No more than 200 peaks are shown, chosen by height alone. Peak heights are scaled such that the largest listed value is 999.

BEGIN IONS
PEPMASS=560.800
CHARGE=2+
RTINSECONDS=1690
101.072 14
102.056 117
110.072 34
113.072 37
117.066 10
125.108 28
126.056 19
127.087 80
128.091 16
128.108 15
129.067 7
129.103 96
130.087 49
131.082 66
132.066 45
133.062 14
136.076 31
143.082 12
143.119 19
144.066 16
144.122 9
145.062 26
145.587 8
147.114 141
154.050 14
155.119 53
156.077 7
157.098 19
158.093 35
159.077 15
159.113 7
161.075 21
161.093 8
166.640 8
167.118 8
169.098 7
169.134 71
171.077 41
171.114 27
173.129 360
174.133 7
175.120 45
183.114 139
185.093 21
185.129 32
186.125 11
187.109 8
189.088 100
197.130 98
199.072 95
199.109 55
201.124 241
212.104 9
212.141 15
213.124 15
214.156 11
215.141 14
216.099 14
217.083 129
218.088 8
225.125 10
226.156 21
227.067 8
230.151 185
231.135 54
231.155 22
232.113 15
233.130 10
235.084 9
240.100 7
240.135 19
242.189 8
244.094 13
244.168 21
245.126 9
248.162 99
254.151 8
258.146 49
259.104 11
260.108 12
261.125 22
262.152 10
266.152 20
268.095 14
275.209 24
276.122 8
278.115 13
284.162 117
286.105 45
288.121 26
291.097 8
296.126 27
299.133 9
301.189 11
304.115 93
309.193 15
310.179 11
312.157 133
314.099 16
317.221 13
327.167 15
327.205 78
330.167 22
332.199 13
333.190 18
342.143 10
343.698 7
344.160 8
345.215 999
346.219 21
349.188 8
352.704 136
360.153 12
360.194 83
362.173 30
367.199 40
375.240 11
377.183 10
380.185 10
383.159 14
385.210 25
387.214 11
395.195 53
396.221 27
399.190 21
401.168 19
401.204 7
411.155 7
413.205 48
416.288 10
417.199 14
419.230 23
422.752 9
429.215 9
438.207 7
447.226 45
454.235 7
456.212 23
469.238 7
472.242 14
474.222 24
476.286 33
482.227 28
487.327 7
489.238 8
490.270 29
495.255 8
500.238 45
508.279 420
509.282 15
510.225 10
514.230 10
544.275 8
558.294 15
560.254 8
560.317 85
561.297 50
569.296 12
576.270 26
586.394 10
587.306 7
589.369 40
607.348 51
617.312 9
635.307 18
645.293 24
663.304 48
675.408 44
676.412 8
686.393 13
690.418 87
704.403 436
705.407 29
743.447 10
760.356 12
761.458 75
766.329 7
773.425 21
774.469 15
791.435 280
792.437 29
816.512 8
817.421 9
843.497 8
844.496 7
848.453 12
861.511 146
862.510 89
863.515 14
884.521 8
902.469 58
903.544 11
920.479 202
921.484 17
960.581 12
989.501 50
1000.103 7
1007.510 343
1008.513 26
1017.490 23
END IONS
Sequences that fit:
#1 LSESPVYPTK, confident
Modifications: none | Formula: C51H81N11O17 | Theoretical neutral mass: 1119.5812 Da | Share of listed intensity explained: 69% | Bonds covered: 9 of 9 | Stretches of unproven order: none
Labelled peaks:
ion	m/z
imm E	102.06
y1-H2O	129.10
y1-NH3	130.09
imm Y	136.08
y1	147.11
int SP-CO	157.10
int PV-CO	169.13
int PT-CO	171.11
a2	173.13
a2 isotope	174.13
b2-H2O	183.11
int SP	185.09
int SE-CO	189.09
int PV	197.13
int SE-H2O	199.07
int PT	199.11
b2	201.12
int SE	217.08
int SE isotope	218.09
y2-H2O	230.15
y2-NH3	231.14
y2-H2O isotope	231.16
int YP-CO	233.13
y2	248.16
int YP	261.13
int SPV-H2O	266.15
int SPV	284.16
int SES-H2O	286.11
int SES	304.12
b3-H2O	312.16
y3-H2O	327.21
b3	330.17
y6-H2O++	343.70
int YPT-H2O	344.16
y3	345.22
y3 isotope	346.22
y6++	352.70
int PVY	360.19
int YPT	362.17
y7-H2O++	387.21
y7++	396.22
b4-H2O	399.19
int SESP	401.17
int ESPV	413.21
b4	417.20
int SPVY	447.23
y4-H2O	490.27
y9-H2O++	495.26
y4	508.28
y4 isotope	509.28
int PVYPT	558.29
y5	607.35
y6-H2O	686.39
y6	704.40
y6 isotope	705.41
y7-H2O	773.43
y7	791.44
y7 isotope	792.44
y8-H2O	902.47
y8	920.48
y8 isotope	921.48
y9-H2O	989.50
y9	1007.51
y9 isotope	1008.51

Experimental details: Sample organism: Homo sapiens. Recorded for this sample: clinical group: histologically normal; time: adult; material: heart; extract: basic reversed-phase peptide fractionation; method: basic reversed-phase fractionation, LTQ Orbitrap Velos; fraction: 19. Spectra were acquired by HCD fragmentation.